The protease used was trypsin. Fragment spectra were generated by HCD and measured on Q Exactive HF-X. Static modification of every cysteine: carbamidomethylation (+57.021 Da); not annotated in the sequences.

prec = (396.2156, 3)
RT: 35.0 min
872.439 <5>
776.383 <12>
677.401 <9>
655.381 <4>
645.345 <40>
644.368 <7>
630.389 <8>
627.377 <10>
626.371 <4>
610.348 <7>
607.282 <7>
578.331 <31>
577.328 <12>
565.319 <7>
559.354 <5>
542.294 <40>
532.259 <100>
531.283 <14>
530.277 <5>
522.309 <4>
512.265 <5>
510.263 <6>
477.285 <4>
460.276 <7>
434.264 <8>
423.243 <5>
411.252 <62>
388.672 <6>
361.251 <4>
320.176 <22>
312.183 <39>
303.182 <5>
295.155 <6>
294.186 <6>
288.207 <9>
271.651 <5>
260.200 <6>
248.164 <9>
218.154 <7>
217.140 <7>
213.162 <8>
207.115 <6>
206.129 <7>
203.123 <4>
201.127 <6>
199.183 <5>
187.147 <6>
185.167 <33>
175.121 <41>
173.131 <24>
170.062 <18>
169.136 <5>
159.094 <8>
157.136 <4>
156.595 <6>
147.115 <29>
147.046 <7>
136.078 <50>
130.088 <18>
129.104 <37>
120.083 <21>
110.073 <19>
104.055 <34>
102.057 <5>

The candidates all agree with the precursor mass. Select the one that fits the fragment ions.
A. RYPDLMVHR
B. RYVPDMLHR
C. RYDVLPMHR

A, peptide RYPDLMVHR.

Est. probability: 0.99
Annotation:
- imm. M, 104.055
- imm. H, 110.073
- imm. Y, 136.078
- y2(2+), 156.595
- y1, 175.121
- y3(2+), 206.129
- y4(2+), 271.651
- y2-17, 295.155
- y2, 312.183
- b2, 320.176
- y3, 411.252
- b4, 532.259
- y4, 542.294
- b5, 645.345
- y5, 655.381
- b6, 776.383